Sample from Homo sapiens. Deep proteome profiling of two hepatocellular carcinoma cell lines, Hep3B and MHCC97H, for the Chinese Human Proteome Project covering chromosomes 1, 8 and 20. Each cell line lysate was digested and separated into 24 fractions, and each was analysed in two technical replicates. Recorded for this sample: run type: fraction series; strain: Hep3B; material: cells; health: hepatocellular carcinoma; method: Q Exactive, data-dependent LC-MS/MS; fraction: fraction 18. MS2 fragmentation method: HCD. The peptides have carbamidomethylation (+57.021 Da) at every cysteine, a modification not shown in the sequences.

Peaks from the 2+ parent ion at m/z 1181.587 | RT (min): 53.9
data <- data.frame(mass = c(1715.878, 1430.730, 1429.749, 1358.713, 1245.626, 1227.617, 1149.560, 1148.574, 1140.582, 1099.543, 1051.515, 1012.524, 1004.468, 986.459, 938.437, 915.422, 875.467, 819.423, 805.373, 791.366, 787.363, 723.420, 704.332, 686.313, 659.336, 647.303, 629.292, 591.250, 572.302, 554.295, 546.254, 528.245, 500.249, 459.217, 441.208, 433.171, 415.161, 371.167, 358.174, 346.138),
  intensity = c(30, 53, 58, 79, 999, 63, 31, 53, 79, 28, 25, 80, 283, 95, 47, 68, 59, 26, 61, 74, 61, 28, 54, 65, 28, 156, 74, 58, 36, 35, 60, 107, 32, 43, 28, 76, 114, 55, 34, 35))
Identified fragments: y3 +HQS 371.167; y5 +GY 591.250; y7 +SL 791.366; y8 +F 938.437; y9 +L 1051.515; y10 +P 1148.574; y11 +P 1245.626; y12 +L 1358.713; y13 +A 1429.749; y16 +GTQ 1715.878; b3 +[Gln->pyro-Glu]-QYA 346.138; b4 +S 433.171; b5 +L 546.254; b6 +T 647.303; b7 +G 704.332; b8 +T 805.373; b10 +QA 1004.468; y11-H2O 1227.617; b4-H2O 415.161; b5-H2O 528.245; b6-H2O 629.292; b7-H2O 686.313; b8-H2O 787.363; b9-H2O 915.422; b10-H2O 986.459; b11-H2O 1099.543; int(GTQA) 358.174
Top candidate: [Gln->pyro-Glu]-QYASLTGTQALPPLFSLGYHQS
Estimated confidence: high
Calculated monoisotopic mass: 2361.1641 Da | Share of listed intensity explained: 84% | Bond coverage: 15 of 21 | Organism: Homo sapiens | Observed mass: 2361.159 Da | Order not fixed by the main ion series: Q1-A3, S16-L17, G18-Y19, H20-S22